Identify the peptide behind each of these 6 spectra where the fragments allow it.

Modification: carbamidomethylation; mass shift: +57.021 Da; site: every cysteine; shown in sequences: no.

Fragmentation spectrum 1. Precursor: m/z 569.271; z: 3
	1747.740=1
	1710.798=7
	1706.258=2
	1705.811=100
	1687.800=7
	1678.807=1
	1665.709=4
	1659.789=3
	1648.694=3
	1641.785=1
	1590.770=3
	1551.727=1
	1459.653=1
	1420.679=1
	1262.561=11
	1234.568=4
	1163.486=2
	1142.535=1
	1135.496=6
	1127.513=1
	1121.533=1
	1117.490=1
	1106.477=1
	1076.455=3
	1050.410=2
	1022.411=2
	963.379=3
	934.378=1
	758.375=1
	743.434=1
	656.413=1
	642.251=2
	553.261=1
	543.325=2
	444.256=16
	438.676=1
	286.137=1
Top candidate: DAVLYFSESLVPTAR, carrying a calcium ion in place of two protons (+37.947 Da) at an undetermined site (confidence 40%); or none of these (confidence 60%)
Identified fragments: y4+ at 444.256 | y5+ at 543.325 | y6+ at 656.413 | y7+ at 743.434 | y12+ at 1420.679 | y14+ at 1590.770 | b3+ at 286.137 | b8+ at 963.379 | b9+ at 1050.410 | b10+ at 1163.486 | b11+ at 1262.561 | y10-NH3+ at 1127.513 | a9+ at 1022.411 | a10+ at 1135.496 | a11+ at 1234.568 | prec+ at 1705.811

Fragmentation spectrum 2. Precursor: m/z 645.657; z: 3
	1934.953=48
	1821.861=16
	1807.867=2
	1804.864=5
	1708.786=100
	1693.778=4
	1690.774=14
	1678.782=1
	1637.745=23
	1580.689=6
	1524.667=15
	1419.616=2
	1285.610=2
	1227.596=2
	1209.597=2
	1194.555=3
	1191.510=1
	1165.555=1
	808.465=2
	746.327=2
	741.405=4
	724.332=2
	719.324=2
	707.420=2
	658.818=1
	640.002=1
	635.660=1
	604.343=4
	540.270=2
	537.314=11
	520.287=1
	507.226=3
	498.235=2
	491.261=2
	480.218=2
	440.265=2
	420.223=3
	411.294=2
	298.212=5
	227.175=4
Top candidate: LIALSIDSVEDHLAWSK with a calcium ion in place of two protons (+37.947 Da) (unlocalised) (confidence 90%)
Source protein: Peroxiredoxin-6 (PRDX6, P30041) | Protein positions: 68-84 | Organism: Homo sapiens
Identified fragments: y3+ at 420.223 | y4+ at 491.261 | y5+ at 604.343 | y6+ at 741.405 | y12++ at 719.324 | y13+ at 1524.667 | y14+ at 1637.745 | y15+ at 1708.786 | y16+ at 1821.861 | b2+ at 227.175 | b3+ at 298.212 | b4+ at 411.294 | b11+ at 1194.555 | y10-H2O+ at 1191.510 | y12-H2O+ at 1419.616 | y15-H2O+ at 1690.774 | prec+ at 1934.953

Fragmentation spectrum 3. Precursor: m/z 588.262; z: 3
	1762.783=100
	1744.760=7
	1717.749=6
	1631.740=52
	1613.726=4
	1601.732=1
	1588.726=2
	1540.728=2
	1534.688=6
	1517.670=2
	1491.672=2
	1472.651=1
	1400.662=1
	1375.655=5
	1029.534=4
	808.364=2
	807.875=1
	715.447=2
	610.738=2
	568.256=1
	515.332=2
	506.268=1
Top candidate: MPCTEDYLSLILNR with a calcium ion in place of two protons (+37.947 Da); the site is not settled (confidence 40%); or none of these (confidence 60%)
Identified fragments: y4+ at 515.332 | y6+ at 715.447 | y12+ at 1534.688 | y13+ at 1631.740 | y12-NH3+ at 1517.670 | y13-H2O+ at 1613.726 | y13-NH3++ at 807.875 | prec+ at 1762.783

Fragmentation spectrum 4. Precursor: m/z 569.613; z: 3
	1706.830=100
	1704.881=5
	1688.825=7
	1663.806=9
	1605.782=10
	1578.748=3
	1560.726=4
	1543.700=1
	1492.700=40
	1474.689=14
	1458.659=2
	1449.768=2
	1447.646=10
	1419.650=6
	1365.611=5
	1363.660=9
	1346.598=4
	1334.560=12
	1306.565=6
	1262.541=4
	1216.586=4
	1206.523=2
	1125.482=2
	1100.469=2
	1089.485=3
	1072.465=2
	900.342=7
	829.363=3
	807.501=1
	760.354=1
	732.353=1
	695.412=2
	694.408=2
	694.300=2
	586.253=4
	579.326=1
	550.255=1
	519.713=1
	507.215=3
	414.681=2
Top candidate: TLEFAGQDLSAYLLK with a calcium ion in place of two protons (+37.947 Da); the site is not settled (confidence 90%)
Source protein: Actin-like protein 8 (ACTL8, Q9H568) | Protein positions: 172-186 | Organism: Homo sapiens
Identified fragments: y6+ at 694.408 | y7+ at 807.501 | y11+ at 1216.586 | y12+ at 1363.660 | y13+ at 1492.700 | y14+ at 1605.782 | b8+ at 900.342 | b10+ at 1100.469 | b12+ at 1334.560 | b13+ at 1447.646 | b14+ at 1560.726 | y13-H2O+ at 1474.689 | b14-NH3+ at 1543.700 | a10+ at 1072.465 | a12+ at 1306.565 | a13+ at 1419.650 | prec+ at 1706.830

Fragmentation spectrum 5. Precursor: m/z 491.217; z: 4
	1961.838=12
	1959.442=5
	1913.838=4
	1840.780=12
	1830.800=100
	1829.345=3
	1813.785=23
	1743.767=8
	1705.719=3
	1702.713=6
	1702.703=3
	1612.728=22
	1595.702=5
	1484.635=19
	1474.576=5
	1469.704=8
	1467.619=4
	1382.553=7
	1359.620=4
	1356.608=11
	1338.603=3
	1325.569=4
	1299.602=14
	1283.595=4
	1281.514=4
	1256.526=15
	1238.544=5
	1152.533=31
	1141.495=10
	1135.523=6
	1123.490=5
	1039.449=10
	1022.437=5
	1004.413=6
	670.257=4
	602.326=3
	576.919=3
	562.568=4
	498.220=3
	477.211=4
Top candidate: MSMKEVDEQMLNVQNK with a calcium ion in place of two protons (+37.947 Da); the site is not settled (confidence 90%)
Identified fragments: y5+ at 602.326 | y9+ at 1141.495 | y10+ at 1256.526 | y12+ at 1484.635 | y13+ at 1612.728 | y14+ at 1743.767 | y15+ at 1830.800 | b12+ at 1474.576 | y9-H2O+ at 1123.490 | y12-NH3+ at 1467.619 | y13-NH3+ at 1595.702 | y15-NH3+ at 1813.785 | prec+ at 1961.838

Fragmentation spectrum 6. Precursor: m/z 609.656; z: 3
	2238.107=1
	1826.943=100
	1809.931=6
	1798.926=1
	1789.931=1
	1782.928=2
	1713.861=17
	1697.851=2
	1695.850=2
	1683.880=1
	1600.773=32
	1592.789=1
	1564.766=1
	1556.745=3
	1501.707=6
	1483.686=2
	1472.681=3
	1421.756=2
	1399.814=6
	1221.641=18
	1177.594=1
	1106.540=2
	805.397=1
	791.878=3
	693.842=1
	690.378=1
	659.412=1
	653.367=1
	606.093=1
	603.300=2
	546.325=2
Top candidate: IIVDELKQEVISTSSK + a calcium ion in place of two protons (+37.947 Da) (site open) (confidence 40%); or none of these (confidence 60%)
Identified fragments: y12++ at 693.842 | y13+ at 1501.707 | y14+ at 1600.773 | y15+ at 1713.861 | b9+ at 1106.540 | y13-H2O+ at 1483.686 | y14-H2O++ at 791.878 | y15-H2O+ at 1695.850 | prec+ at 1826.943

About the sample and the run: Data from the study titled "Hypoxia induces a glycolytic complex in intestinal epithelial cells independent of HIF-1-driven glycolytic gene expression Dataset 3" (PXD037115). The origin of the sample is Homo sapiens. Digested with trypsin. The measurements were made on Q Exactive. Note that fragments of known charge are reported as if singly charged.